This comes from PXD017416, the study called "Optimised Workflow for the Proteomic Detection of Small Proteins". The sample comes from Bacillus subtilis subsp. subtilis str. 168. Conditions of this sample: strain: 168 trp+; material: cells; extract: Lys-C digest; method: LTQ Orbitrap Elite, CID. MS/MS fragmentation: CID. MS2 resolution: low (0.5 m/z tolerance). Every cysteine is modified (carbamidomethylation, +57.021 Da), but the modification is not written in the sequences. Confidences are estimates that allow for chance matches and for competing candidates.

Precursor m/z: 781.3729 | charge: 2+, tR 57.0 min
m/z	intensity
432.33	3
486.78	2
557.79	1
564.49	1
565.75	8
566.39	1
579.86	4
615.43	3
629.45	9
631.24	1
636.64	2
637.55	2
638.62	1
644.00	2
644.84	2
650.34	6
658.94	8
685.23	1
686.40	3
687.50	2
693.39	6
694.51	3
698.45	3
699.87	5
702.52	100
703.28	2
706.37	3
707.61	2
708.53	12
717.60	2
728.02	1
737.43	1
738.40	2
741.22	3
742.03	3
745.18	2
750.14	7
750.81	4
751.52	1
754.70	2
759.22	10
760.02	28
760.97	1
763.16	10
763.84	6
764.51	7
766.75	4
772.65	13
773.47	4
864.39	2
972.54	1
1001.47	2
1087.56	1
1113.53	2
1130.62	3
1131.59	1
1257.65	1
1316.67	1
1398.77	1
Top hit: [+43.0058]-DLRYSGEHEWVK, probability 80%
Observed mass: 1560.731 Da
Marked peaks: y11^2+ = 702.52, parent-H2O^2+ = 772.65, b11^2+ = 708.53, b9^2+ = 565.75, a5 = 650.34, y3 = 432.33, y5 = 698.45, b9 = 1130.62, b7 = 864.39, b9 isotope = 1131.59